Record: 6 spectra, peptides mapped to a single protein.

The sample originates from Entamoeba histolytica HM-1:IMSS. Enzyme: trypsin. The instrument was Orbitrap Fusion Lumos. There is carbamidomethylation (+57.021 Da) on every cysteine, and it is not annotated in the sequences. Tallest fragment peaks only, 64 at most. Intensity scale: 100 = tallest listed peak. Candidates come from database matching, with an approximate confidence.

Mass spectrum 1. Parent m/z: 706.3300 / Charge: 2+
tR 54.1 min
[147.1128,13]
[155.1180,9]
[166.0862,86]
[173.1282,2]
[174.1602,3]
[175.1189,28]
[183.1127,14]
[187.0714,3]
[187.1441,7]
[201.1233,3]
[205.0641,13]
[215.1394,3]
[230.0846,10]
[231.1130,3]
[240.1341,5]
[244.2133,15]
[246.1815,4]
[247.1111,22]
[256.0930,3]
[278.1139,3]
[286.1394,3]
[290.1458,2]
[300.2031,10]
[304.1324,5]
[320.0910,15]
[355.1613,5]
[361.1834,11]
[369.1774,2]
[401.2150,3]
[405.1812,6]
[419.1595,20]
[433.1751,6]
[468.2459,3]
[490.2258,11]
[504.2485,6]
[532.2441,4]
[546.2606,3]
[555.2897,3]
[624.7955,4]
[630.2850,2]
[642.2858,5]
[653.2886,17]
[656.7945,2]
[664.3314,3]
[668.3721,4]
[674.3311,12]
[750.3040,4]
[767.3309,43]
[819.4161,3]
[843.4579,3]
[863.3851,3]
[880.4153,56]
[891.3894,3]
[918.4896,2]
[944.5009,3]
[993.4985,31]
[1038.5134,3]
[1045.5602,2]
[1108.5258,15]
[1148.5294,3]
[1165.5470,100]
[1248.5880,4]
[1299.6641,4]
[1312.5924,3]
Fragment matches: 175.1189 [y1], 183.1127 [b2-CH4SO], 187.0714 [int. AD], 205.0641 [int. M(+15.99)G], 240.1341 [b3-CH4SO], 247.1111 [b2], 278.1139 [int. NY], 286.1394 [int. GDI], 290.1458 [y2], 304.1324 [b3], 320.0910 [int. M(+15.99)GD], 355.1613 [b4-CH4SO], 361.1834 [y3], 419.1595 [b4], 433.1751 [int. M(+15.99)GDI], 468.2459 [b5-CH4SO], 490.2258 [y4], 504.2485 [a5], 532.2441 [b5], 624.7955 [y11-CH4SO^2], 653.2886 [y5], 656.7945 [y11^2], 674.3311 [prec-CH4SO^2], 750.3040 [y6-NH3], 767.3309 [y6], 863.3851 [y7-NH3], 880.4153 [y7], 993.4985 [y8], 1108.5258 [y9], 1148.5294 [y10-NH3], 1165.5470 [y10], 1248.5880 [y11-CH4SO], 1312.5924 [y11]
What it could be:
#1 VM(+15.99)GDILNYEADR | 99%

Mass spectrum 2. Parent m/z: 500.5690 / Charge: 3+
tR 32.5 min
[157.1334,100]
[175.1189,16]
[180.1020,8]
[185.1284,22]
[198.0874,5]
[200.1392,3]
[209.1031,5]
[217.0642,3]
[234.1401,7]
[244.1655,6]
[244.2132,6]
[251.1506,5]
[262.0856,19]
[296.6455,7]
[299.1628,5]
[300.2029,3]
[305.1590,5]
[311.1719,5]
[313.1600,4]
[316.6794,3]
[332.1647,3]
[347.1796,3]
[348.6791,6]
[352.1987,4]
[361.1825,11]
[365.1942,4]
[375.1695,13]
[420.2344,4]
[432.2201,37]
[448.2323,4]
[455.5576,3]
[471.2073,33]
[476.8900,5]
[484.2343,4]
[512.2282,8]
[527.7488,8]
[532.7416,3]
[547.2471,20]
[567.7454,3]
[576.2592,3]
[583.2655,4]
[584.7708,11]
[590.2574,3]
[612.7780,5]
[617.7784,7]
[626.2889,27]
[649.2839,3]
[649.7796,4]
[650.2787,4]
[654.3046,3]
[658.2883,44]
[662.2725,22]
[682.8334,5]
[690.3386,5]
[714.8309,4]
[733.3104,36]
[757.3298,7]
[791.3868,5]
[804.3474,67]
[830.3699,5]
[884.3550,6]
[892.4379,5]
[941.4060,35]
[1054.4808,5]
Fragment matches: 157.1334 [a2], 175.1189 [y1], 185.1284 [b2], 209.1031 [int. HA], 251.1506 [int. LH], 262.0856 [int. M(+15.99)N], 332.1647 [b3], 348.6791 [b6^2], 361.1825 [y3], 365.1942 [int. NLH], 375.1695 [int. LM(+15.99)N], 432.2201 [y4], 471.2073 [y9^2], 476.8900 [y13^3], 512.2282 [int. M(+15.99)NLH], 527.7488 [y10^2], 547.2471 [y5], 576.2592 [y11-NH3^2], 584.7708 [y11^2], 590.2574 [b12-NH3^2], 626.2889 [y12-CH4SO^2], 649.2839 [y12-H2O^2], 649.7796 [y12-NH3^2], 650.2787 [y12-NH3^2 isotope], 658.2883 [y12^2], 662.2725 [y6], 682.8334 [y13-CH4SO^2], 714.8309 [y13^2], 733.3104 [y7], 804.3474 [y8], 941.4060 [y9]
What it could be:
#1 ALM(+15.99)NLHAADDAGER | 99%

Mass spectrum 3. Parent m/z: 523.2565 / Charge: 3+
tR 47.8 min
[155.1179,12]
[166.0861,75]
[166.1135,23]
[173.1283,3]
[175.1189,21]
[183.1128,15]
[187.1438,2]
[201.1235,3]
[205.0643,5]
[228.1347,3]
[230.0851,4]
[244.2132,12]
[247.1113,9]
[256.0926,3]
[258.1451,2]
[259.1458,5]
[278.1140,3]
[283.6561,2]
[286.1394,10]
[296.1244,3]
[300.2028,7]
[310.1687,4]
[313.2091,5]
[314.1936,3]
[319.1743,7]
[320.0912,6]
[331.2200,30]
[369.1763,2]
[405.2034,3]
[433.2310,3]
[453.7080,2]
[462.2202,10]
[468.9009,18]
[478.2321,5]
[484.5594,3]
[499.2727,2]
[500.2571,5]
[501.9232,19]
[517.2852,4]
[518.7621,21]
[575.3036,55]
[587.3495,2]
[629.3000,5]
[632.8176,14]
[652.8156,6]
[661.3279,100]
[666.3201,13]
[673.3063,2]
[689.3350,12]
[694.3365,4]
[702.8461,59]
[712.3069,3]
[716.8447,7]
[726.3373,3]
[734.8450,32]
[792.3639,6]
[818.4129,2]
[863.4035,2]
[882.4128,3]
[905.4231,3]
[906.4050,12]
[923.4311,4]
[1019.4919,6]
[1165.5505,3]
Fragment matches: 166.1135 [y2^2], 175.1189 [y1], 183.1128 [b2-CH4SO], 205.0643 [int. M(+15.99)G], 228.1347 [int. LN], 247.1113 [b2], 259.1458 [y4^2], 278.1140 [int. NY], 286.1394 [int. GDI], 313.2091 [y2-H2O], 314.1936 [y2-NH3], 320.0912 [int. M(+15.99)GD], 331.2200 [y2], 453.7080 [y7-NH3^2], 462.2202 [y7^2], 499.2727 [y4-H2O], 500.2571 [y4-NH3], 501.9232 [prec-CH4SO^3], 517.2852 [y4], 518.7621 [y8^2], 575.3036 [y9^2], 629.3000 [y5-NH3], 632.8176 [y10^2], 652.8156 [y11-NH3^2], 661.3279 [y11^2], 702.8461 [y12-CH4SO^2], 726.3373 [y12-NH3^2], 734.8450 [y12^2], 792.3639 [y6-NH3], 906.4050 [y7-NH3], 923.4311 [y7], 1019.4919 [y8-NH3]
What it could be:
#1 VM(+15.99)GDILNYEADRR | 99%

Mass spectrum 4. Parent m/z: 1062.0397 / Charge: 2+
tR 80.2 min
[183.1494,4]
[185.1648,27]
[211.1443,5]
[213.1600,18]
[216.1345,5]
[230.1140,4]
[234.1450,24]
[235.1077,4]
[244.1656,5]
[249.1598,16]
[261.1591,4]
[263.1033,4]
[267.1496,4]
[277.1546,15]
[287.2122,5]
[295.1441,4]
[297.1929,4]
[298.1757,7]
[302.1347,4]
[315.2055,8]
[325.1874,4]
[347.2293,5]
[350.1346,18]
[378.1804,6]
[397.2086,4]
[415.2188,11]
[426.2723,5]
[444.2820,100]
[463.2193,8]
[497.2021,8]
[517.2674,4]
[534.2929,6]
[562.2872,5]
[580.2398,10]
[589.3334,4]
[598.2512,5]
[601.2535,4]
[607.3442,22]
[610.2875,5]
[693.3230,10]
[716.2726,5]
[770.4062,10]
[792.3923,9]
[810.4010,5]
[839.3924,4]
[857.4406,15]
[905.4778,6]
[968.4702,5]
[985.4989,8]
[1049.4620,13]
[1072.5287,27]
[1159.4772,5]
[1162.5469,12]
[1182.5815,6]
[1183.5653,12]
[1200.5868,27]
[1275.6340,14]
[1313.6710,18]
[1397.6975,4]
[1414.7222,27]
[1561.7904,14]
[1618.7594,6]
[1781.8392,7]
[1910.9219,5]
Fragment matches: 183.1494 [int. PL-CO], 185.1648 [a2], 211.1443 [int. PL], 213.1600 [b2], 216.1345 [y2-H2O], 234.1450 [y2], 235.1077 [int. DF-CO], 263.1033 [int. DF], 267.1496 [int. FF-CO], 295.1441 [int. FF], 298.1757 [int. PLS], 302.1347 [int. VSD], 347.2293 [y3], 350.1346 [int. SDF], 397.2086 [b4-H2O], 415.2188 [b4], 426.2723 [y4-H2O], 444.2820 [y4], 497.2021 [int. SDFF], 534.2929 [a5], 562.2872 [b5], 589.3334 [y5-H2O], 607.3442 [y5], 770.4062 [y6], 792.3923 [b7-H2O], 810.4010 [b7], 857.4406 [y7], 905.4778 [b8-H2O], 968.4702 [y8-NH3], 985.4989 [y8], 1072.5287 [y9], 1182.5815 [y10-H2O], 1183.5653 [y10-NH3], 1200.5868 [y10], 1313.6710 [y11], 1397.6975 [y12-NH3], 1414.7222 [y12], 1561.7904 [y13], 1910.9219 [y16]
What it could be:
#1 LVSDFFTIQSQSYYPLSK | 99%
Likely co-fragmented peptide: AGTIYDDILITDDIEEAEK/2 at m/z 1062.51, with 230.1140 [b3], 1049.4620 [y9], 1162.5469 [y10], 1275.6340 [y11], 1618.7594 [y14], 1781.8392 [y15]

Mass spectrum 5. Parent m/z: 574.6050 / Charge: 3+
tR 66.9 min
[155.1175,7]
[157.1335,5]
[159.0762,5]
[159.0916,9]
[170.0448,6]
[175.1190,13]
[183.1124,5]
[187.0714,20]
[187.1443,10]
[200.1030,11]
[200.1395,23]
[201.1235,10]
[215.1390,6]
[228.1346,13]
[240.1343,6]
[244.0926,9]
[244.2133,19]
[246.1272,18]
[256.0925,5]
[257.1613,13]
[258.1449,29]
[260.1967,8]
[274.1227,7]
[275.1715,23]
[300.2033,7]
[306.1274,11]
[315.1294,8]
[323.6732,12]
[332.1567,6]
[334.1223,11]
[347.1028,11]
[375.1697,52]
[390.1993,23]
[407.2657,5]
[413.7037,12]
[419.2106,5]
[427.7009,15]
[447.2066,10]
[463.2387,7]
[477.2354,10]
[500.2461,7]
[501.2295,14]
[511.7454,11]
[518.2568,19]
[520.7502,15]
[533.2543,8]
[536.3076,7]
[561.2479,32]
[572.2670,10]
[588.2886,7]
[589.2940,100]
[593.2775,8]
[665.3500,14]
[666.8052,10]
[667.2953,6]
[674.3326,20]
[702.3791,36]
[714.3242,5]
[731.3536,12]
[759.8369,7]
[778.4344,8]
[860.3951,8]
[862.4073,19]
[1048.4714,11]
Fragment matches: 159.0762 [int. GE-CO], 159.0916 [imm. W], 187.0714 [int. GE], 200.1030 [int. AQ], 200.1395 [a2], 228.1346 [b2], 244.0926 [int. QD], 246.1272 [int. CI-CO], 257.1613 [y2-H2O], 258.1449 [y2-NH3], 274.1227 [int. CI], 275.1715 [y2], 306.1274 [int. M(+15.99)W-CO], 315.1294 [int. AQD], 334.1223 [int. M(+15.99)W], 347.1028 [int. GEC], 375.1697 [b3], 390.1993 [y3], 447.2066 [int. IM(+15.99)W], 500.2461 [y4-H2O], 501.2295 [y4-NH3], 518.2568 [y4], 533.2543 [a4], 561.2479 [b4], 572.2670 [y5-NH3], 589.2940 [y5], 674.3326 [b5], 702.3791 [y6], 714.3242 [b6-NH3], 731.3536 [b6], 860.3951 [b7], 862.4073 [y7], 1048.4714 [y9]
What it could be:
#1 NIM(+15.99)WIGECIAQDQK | 99%

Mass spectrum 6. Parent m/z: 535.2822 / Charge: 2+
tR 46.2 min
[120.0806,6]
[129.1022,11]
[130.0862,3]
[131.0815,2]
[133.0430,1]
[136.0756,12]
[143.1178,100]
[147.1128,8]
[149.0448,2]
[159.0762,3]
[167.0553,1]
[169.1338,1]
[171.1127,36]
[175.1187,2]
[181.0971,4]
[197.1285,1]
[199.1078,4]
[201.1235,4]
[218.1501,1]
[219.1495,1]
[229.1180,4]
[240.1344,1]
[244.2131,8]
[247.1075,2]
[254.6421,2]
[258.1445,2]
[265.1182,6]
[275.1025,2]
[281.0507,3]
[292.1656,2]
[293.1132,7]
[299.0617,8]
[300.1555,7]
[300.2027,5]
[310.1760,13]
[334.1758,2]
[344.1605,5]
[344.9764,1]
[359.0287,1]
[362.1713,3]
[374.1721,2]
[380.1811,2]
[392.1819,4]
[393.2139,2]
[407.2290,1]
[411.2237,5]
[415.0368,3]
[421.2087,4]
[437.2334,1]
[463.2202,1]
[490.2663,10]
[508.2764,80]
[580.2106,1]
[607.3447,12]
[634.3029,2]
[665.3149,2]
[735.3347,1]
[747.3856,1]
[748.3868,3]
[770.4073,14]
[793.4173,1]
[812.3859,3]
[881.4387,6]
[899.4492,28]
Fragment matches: 129.1022 [y1-H2O], 130.0862 [y1-NH3], 136.0756 [imm. Y], 143.1178 [a2], 147.1128 [y1], 169.1338 [int. VP-CO], 171.1127 [b2], 181.0971 [int. PT-H2O], 197.1285 [int. VP], 199.1078 [int. PT], 201.1235 [int. VE-CO], 229.1180 [int. VE], 247.1075 [int. TY-H2O], 254.6421 [y4^2], 265.1182 [int. TY], 275.1025 [int. EY-H2O], 292.1656 [y2-H2O], 293.1132 [int. EY], 300.1555 [b3], 310.1760 [y2], 344.1605 [int. PTY-H2O], 362.1713 [int. PTY], 374.1721 [int. VEY-H2O], 392.1819 [int. VEY], 393.2139 [y3-H2O], 411.2237 [y3], 463.2202 [b4], 490.2663 [y4-H2O], 508.2764 [y4], 607.3447 [y5], 770.4073 [y6], 881.4387 [y7-H2O], 899.4492 [y7]
What it could be:
#1 AVEYVPTYK | 99%

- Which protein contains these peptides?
  V-type proton ATPase subunit (EHI_106350, C4M399).

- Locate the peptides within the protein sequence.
  LVSDFFTIQSQSYYPLSK (77-94), VMGDILNYEADR (206-217), VMGDILNYEADRR (206-218), AVEYVPTYK (266-274), ALMNLHAADDAGER (275-288), NIMWIGECIAQDQK (328-341).

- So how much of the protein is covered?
  Of 352 residues, they cover 68 (19%).